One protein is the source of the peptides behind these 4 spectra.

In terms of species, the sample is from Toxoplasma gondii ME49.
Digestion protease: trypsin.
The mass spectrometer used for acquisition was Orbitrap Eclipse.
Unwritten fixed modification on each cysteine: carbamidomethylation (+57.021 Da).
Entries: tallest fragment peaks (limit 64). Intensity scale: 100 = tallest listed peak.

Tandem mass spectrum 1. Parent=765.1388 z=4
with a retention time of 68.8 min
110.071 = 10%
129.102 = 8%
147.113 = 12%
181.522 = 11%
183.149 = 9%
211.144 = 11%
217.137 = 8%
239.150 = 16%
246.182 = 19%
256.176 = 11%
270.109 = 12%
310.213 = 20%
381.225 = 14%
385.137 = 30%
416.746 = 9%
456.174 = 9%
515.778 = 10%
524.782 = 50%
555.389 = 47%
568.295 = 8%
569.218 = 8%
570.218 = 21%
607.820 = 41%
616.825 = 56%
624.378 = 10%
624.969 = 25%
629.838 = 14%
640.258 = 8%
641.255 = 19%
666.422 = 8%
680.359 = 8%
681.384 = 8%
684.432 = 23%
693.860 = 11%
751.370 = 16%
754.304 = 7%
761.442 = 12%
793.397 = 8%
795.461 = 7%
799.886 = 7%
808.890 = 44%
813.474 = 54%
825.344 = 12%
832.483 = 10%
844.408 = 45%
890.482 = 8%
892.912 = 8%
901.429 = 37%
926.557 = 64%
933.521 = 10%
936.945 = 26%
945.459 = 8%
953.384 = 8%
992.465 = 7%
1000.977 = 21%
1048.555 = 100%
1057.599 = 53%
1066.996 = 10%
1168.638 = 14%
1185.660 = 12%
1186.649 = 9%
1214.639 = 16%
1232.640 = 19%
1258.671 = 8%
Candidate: VRPGITHATDPSPGDDANAQMLEEPLVVK
Certainty: very high, 99%
Peak identities: immonium H 110.07, y1-H2O 129.10, y1 147.11, PL-CO internal 183.15, PL internal 211.14, b2-NH3 239.15, y2 246.18, b2 256.18, PGD internal 270.11, PLV internal 310.21, b7 2+ 381.23, PGDD internal 385.14, b8 2+ 416.75, PGDDA internal 456.17, b10-H2O 2+ 515.78, b10 2+ 524.78, y5 555.39, PSPGDD internal 569.22, PGDDAN internal 570.22, b12-H2O 2+ 607.82, b12 2+ 616.83, b6 624.38, b19 3+ 624.97, y6-H2O 666.42, y6 684.43, b14 2+ 693.86, b15 2+ 751.37, b7 761.44, y7-H2O 795.46, b16-H2O 2+ 799.89, b16 2+ 808.89, y7 813.47, b8 832.48, b17 2+ 844.41, b18-NH3 2+ 892.91, b18 2+ 901.43, y8 926.56, b9 933.52, b19 2+ 936.95, b20-NH3 2+ 992.47, b20 2+ 1000.98, b10 1048.56, y9 1057.60, y10-NH3 1168.64, y10 1185.66, b12-H2O 1214.64, b12 1232.64

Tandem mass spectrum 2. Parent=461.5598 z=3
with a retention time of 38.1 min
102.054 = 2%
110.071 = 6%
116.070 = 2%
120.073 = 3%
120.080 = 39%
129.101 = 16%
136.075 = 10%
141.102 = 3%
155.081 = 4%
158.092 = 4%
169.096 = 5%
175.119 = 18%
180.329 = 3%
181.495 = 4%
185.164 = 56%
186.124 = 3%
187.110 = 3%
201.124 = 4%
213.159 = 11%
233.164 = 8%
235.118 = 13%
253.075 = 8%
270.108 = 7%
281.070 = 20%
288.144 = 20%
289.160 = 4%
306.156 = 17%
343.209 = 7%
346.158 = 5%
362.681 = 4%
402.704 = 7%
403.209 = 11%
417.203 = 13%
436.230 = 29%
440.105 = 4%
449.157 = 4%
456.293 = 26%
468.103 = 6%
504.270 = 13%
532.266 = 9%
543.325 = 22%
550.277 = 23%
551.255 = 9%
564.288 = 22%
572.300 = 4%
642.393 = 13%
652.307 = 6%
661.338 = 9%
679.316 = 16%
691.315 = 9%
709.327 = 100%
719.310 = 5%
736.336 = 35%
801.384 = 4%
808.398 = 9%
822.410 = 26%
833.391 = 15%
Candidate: HPAPFPGDFQNR
Certainty: very high, 98%
Peak identities: immonium H 110.07, immonium F 120.08, y1-NH3 158.09, y1 175.12, b2 235.12, PGD internal 270.11, b3-H2O 288.14, y2 289.16, b3 306.16, b4 403.21, y7 2+ 417.20, b5-H2O 532.27, b5 550.28, y4 564.29, y5 679.32, y6-NH3 719.31, y6 736.34, y7 833.39

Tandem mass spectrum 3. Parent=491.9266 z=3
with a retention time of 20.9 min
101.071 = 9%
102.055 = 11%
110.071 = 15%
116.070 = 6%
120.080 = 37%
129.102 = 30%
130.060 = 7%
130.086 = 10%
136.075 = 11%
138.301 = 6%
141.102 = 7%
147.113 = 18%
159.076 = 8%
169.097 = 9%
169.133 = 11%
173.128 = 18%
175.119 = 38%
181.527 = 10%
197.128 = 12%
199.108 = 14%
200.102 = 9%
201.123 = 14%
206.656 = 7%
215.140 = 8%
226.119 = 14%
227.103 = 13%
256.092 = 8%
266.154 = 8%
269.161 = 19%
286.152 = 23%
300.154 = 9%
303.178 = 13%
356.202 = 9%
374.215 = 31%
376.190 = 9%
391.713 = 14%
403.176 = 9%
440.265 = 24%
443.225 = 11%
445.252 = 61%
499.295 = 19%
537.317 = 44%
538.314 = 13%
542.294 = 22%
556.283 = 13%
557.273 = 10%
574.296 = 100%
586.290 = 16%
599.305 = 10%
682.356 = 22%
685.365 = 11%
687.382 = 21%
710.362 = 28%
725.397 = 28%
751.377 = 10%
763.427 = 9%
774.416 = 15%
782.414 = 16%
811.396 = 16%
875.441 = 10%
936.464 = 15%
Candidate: DKQAVGTSLEAAQR
Certainty: very high, 99%
Peak identities: immonium Q 101.07, immonium E 102.06, GT internal 159.08, SL-CO internal 173.13, y1 175.12, QA internal 200.10, SL internal 201.12, b2-H2O 226.12, b2-NH3 227.10, y2-NH3 286.15, y2 303.18, y3-H2O 356.20, y3 374.22, b4 443.23, y4 445.25, b5 542.29, y5-H2O 556.28, y5-NH3 557.27, y5 574.30, b7-H2O 682.36, y6 687.38, y7 774.42

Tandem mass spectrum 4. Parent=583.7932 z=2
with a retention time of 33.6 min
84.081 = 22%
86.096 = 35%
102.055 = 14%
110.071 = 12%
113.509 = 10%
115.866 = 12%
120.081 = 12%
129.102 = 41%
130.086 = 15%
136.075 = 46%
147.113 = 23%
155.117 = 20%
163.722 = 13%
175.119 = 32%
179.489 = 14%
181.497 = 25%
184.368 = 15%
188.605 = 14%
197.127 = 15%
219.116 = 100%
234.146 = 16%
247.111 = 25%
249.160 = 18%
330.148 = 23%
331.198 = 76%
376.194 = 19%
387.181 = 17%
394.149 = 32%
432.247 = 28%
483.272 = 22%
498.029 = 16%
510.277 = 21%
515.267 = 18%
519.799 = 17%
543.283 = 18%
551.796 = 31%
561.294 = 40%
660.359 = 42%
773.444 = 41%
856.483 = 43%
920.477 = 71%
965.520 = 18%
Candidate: M[+15.9949]VM[+15.9949]LVETPSK
Certainty: very high, 99%
Peak identities: immonium K-NH3 84.08, immonium L/I 86.10, immonium E 102.06, y1-H2O 129.10, y1-NH3 130.09, y1 147.11, a2 219.12, y2 234.15, b2 247.11, b3-CH4SO 330.15, y3 331.20, b3 394.15, y4 432.25, y9 2+ 510.28, y5-H2O 543.28, precursor-CH4SO 2+ 551.80, y5 561.29, y6 660.36, y7 773.44, y8-CH4SO 856.48, y8 920.48

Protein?
non-specific serine/threonine protein kinase (ROP33, S8GP43).

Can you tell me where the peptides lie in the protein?
DKQAVGTSLEAAQR (250-263), MVMLVETPSK (442-451), VRPGITHATDPSPGDDANAQMLEEPLVVK (469-497), HPAPFPGDFQNR (730-741).

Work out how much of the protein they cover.
65 of the 746 residues, or 9%.